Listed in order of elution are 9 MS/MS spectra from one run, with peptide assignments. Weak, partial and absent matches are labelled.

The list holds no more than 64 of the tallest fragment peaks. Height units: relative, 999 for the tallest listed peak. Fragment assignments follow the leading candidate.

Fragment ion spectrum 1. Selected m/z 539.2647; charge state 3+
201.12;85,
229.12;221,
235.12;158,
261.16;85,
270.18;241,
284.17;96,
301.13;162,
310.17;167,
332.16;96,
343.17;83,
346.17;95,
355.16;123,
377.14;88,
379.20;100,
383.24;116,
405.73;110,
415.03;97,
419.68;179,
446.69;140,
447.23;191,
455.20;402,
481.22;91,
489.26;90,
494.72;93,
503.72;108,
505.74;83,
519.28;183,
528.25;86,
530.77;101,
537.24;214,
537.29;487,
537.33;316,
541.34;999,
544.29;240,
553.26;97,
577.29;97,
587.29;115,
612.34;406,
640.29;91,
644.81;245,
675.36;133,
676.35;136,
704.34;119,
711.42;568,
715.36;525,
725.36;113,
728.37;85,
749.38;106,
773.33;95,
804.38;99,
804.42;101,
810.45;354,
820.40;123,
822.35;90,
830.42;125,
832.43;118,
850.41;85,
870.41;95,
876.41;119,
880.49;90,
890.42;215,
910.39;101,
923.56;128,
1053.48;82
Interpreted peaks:
- 261.16: y2
- 489.26: y4
- 715.36: y6
- 587.29: y10^2
- 644.81: y11^2
- 229.12: b2
- 773.33: b7
- 310.17: b3-H2O
- 201.12: a2
Possible sequences:
1) DLVDSENKPEVENK: 0.90
Calculated monoisotopic mass: 1614.7737 Da
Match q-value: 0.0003

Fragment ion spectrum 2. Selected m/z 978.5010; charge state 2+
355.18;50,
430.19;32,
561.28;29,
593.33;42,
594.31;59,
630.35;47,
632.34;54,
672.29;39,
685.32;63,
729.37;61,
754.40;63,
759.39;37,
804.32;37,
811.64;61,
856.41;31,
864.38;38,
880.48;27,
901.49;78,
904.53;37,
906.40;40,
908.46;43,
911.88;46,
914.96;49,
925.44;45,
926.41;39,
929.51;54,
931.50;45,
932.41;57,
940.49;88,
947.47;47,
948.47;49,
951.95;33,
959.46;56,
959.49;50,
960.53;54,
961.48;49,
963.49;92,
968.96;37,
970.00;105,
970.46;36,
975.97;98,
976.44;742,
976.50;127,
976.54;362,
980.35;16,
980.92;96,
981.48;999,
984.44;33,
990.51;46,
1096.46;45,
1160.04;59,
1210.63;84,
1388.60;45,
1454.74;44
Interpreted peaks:
- 630.35: y5
- 759.39: y6
- 1210.63: y10
- 754.40: y13^2
- 940.49: b9
- 1454.74: b13
- 970.00: prec-NH3^2
Possible sequences:
1) EFTAPVTPPKEEKPEEK: 0.90
Calculated monoisotopic mass: 1954.9888 Da
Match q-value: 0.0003

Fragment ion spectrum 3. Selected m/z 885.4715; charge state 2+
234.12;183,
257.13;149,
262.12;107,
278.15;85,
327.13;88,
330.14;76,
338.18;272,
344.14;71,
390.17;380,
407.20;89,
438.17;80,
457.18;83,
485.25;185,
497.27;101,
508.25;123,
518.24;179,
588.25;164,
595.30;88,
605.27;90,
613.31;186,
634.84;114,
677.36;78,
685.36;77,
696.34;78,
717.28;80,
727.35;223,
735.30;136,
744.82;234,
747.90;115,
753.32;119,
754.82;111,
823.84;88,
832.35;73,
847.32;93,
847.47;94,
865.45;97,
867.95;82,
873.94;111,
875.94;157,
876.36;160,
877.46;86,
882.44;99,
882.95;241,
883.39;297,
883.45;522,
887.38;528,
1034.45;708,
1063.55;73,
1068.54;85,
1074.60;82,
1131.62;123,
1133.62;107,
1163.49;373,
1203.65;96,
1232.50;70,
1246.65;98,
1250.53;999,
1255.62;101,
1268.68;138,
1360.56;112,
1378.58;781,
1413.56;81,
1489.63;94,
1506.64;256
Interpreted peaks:
- 278.15: y2
- 677.36: y7
- 847.47: y9
- 1074.60: y11
- 1131.62: y12
- 1268.68: y13
- 634.84: y13^2
- 685.36: y14^2
Possible sequences:
1) GVMITHGNLVATAAGVMK: 0.90
Calculated monoisotopic mass: 1768.9328 Da
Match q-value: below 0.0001

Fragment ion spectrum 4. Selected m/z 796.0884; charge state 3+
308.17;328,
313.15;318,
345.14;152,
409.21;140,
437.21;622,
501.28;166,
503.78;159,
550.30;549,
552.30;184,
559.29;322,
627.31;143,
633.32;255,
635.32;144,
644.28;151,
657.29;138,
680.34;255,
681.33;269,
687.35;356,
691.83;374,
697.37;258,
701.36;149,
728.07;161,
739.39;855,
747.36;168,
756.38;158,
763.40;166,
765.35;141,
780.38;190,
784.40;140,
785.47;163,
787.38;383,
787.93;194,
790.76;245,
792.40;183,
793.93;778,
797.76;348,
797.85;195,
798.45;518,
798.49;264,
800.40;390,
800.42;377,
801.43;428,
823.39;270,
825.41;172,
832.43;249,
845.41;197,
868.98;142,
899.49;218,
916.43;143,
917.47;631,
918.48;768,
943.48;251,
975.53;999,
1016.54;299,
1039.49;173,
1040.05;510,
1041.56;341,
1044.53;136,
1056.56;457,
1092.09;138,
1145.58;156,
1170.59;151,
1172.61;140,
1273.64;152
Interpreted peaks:
- 559.29: y5
- 975.53: y17^2
- 1040.05: y18^2
- 739.39: y19^3
- 308.17: b3
- 437.21: b4
- 550.30: b5
- 697.37: b6
- 784.40: b7
Possible sequences:
1) VAHEIFSSLRPYTLNVPEASR: 0.90
Calculated monoisotopic mass: 2385.2441 Da
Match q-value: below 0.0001

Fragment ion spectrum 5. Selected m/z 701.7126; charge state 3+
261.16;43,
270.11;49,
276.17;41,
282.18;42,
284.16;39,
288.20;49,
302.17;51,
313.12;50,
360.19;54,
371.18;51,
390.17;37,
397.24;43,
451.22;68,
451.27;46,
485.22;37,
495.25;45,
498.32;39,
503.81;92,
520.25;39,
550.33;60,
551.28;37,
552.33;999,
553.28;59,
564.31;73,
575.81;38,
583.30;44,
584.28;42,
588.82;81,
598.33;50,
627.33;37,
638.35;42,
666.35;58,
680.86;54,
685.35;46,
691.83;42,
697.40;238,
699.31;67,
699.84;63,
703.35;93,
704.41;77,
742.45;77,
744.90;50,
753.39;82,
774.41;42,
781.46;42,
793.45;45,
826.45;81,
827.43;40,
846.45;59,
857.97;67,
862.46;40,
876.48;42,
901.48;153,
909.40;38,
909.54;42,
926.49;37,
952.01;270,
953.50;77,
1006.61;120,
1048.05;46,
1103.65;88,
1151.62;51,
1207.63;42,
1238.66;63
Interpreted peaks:
- 288.20: y2
- 451.27: y3
- 550.33: y4
- 697.40: y5
- 826.45: y6
- 575.81: y9^2
- 857.97: y15^2
- 901.48: y16^2
- 952.01: y17^2
- 302.17: b3
- 753.39: b8
- 953.50: b10
- 284.16: b3-H2O
- 598.33: b7-H2O
Possible sequences:
1) SLTSGGLHLSPNLEFVYLR: 0.99
Calculated monoisotopic mass: 2102.1160 Da
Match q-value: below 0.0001

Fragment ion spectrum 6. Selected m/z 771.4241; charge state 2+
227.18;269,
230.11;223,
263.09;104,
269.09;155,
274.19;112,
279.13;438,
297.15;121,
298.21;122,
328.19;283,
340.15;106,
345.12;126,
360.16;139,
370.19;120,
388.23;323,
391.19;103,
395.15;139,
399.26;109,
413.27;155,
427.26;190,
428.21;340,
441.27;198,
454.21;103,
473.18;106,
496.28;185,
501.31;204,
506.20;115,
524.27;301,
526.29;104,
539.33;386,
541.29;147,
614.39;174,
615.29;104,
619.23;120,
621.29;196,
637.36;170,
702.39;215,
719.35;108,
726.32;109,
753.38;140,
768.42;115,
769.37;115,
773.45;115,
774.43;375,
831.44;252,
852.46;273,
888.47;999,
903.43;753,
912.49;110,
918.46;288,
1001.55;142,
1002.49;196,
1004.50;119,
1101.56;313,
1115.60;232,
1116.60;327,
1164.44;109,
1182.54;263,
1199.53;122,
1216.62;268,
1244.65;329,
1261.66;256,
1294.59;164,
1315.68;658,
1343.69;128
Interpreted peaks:
- 274.19: y2
- 388.23: y3
- 501.31: y4
- 614.39: y5
- 774.43: y6
- 888.47: y7
- 1001.55: y8
- 1115.60: y9
- 1244.65: y10
- 1315.68: y11
- 227.18: b2
- 298.21: b3
- 427.26: b4
- 541.29: b5
- 768.42: b7
- 524.27: b5-NH3
- 637.36: b6-NH3
- 399.26: a4
- 428.21: internal LAEN
Possible sequences:
1) LLAENLNC[+57.0215]LLNVR: 0.99
Calculated monoisotopic mass: 1540.8395 Da
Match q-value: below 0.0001

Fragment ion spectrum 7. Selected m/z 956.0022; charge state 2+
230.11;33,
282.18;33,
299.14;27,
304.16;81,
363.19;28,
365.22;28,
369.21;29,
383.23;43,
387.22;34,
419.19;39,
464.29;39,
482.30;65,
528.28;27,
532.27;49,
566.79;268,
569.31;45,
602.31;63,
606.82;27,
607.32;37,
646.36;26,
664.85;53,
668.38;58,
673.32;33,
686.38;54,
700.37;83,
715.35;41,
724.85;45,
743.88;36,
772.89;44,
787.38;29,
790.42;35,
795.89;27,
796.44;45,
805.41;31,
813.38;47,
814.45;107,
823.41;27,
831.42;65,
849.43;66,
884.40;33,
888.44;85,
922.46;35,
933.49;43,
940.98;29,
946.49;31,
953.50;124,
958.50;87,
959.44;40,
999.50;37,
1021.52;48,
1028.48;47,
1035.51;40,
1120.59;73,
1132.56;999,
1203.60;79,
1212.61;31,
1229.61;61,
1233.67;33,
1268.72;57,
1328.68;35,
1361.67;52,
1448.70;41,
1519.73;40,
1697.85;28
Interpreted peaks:
- 922.46: y8
- 1021.52: y9
- 1120.59: y10
- 1233.67: y11
- 1448.70: b13-NH3
- 1519.73: b14-NH3
Possible sequences:
1) MIAFNTLVVTEM[+15.9949]VADIK: 0.90
Calculated monoisotopic mass: 1909.9893 Da
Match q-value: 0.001

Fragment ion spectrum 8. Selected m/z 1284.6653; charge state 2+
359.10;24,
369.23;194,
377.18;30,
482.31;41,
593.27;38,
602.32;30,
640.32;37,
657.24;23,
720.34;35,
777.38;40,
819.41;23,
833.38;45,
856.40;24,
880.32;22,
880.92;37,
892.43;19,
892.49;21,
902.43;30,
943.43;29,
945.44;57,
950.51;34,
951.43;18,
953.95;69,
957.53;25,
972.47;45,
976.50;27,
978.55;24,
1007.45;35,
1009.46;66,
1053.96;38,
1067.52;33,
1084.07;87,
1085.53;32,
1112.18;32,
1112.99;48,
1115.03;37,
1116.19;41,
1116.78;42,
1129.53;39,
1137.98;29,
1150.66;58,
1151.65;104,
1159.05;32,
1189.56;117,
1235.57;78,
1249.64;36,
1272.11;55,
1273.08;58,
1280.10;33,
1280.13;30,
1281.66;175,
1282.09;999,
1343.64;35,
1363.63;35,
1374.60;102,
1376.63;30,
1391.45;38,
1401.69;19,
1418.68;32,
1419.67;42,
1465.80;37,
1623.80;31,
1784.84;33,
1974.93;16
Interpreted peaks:
- 369.23: y3
- 482.31: y4
- 1150.66: y10
- 1465.80: y13
- 1418.68: b15
Possible sequences:
1) VSLGSSGEGDTIMALPSELEIIPPR: 0.60

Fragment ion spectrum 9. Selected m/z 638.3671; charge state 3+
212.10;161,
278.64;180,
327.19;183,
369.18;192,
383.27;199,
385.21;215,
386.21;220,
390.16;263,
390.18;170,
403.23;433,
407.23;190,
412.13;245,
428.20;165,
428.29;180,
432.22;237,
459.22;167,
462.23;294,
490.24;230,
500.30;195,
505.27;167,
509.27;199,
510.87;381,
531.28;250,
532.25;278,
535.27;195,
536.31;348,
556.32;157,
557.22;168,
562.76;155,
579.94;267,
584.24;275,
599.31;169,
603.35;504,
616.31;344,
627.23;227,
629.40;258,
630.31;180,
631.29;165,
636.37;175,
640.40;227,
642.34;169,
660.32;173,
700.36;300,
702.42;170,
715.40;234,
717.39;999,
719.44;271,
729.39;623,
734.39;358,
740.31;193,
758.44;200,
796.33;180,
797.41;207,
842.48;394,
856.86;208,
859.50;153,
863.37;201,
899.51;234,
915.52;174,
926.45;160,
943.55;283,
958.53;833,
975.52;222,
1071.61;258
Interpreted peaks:
- 403.23: y3
- 603.35: y5
- 717.39: y6
- 958.53: y9
- 1071.61: y10
- 536.31: y10^2
- 616.31: b5
- 729.39: b6
- 842.48: b7
- 386.21: y3-NH3
- 700.36: y6-NH3
- 407.23: y7-NH3^2
- 640.40: y12-H2O^2
Possible sequences:
1) C[+57.0215]ITQLLLLGAINSIQQK: 0.90
Calculated monoisotopic mass: 1912.0816 Da
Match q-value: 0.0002

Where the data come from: Origin (species): Arabidopsis thaliana. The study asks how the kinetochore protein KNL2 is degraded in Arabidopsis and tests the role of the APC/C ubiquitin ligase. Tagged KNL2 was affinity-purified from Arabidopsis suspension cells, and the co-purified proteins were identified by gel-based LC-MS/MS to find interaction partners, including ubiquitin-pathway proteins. Experimental condition: extract: IgG bead affinity purification, in-gel tryptic digest. Protease used: trypsin. The mass spectrometer used for acquisition was maXis.